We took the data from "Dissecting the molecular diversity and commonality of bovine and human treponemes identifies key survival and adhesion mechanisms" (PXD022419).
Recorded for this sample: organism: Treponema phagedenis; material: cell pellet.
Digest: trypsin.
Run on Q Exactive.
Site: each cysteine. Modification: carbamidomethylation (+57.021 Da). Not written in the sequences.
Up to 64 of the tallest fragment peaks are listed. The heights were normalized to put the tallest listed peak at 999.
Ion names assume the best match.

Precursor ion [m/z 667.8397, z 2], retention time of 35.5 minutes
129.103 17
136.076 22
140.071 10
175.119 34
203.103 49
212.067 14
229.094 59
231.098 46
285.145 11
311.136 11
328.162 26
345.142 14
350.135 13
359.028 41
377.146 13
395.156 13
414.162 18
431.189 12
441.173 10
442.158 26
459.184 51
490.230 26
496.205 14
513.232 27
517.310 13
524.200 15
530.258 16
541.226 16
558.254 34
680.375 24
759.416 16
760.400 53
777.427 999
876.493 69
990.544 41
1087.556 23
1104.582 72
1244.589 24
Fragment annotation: 175.119 y1, 517.310 y4, 680.375 y5, 777.427 y6, 876.493 y7, 990.544 y8, 1104.582 y9, 231.098 b2, 345.142 b3, 459.184 b4, 558.254 b5, 759.416 y6-H2O, 760.400 y6-NH3, 1087.556 y9-NH3, 441.173 b4-H2O, 442.158 b4-NH3, 541.226 b5-NH3, 203.103 a2, 431.189 a4, 530.258 a5, 229.094 internal NN, 328.162 internal NNV, 490.230 internal PYTQ, 136.076 imm Y
ID: TENNVPYTQIR
P(correct): 99%
Modified residues: none | Elemental formula: C57H91N17O20 | Monoisotopic mass: 1333.6626 Da | Mass error: +1.7 ppm | Bond coverage: 7 of 10 | Order taken from the database: T1-E2, T8-I10